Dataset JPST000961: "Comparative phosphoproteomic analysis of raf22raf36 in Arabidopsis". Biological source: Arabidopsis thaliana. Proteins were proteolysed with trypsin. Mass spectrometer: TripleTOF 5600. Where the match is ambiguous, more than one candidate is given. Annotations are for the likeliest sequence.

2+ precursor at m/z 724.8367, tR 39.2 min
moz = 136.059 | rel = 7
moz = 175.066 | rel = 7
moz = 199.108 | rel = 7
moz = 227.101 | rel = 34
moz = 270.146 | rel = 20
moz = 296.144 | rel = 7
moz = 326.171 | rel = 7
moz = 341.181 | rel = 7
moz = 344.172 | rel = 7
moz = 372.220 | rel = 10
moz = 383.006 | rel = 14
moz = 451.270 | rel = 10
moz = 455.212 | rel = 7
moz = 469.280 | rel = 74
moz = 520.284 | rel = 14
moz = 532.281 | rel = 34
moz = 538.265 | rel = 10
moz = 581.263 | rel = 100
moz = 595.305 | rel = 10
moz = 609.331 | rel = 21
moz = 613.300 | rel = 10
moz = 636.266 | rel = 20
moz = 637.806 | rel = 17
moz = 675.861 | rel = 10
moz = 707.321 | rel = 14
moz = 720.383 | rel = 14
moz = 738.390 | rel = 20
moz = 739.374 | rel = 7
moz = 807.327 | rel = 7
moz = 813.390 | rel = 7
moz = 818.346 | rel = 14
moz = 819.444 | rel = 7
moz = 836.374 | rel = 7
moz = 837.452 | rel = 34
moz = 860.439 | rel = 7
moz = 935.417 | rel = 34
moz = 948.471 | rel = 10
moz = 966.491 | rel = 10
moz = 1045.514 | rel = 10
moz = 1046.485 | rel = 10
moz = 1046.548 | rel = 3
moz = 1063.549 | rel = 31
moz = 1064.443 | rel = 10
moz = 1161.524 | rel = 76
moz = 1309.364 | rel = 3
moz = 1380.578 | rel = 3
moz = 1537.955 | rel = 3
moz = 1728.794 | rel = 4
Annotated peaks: 199.11 int. PE-CO; 227.10 int. PE; 270.15 b3-H2O; 326.17 int. PEV; 372.22 y4; 455.21 int. PEVE; 469.28 y5; 532.28 y11-H3PO4++; 581.26 y11++; 595.31 b6-H2O; 609.33 y7-H3PO4; 636.27 y6; 637.81 y12++; 675.86 precursor-H3PO4++; 707.32 y7; 738.39 y8-H3PO4; 813.39 b8; 818.35 y8-H2O; 837.45 y9-H3PO4; 935.42 y9; 966.49 y10-H3PO4; 1063.55 y11-H3PO4; 1161.52 y11
Candidate: SSLPEVEAS[Phospho]PPAGK - confident, 99%
Mods: phosphorylation on S9
Molecular formula: C59H98N15O25P
Theoretical neutral mass: 1447.6596 Da
Precursor mass error: -0.5 ppm
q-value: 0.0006
Precursor neutral mass: 1447.659 Da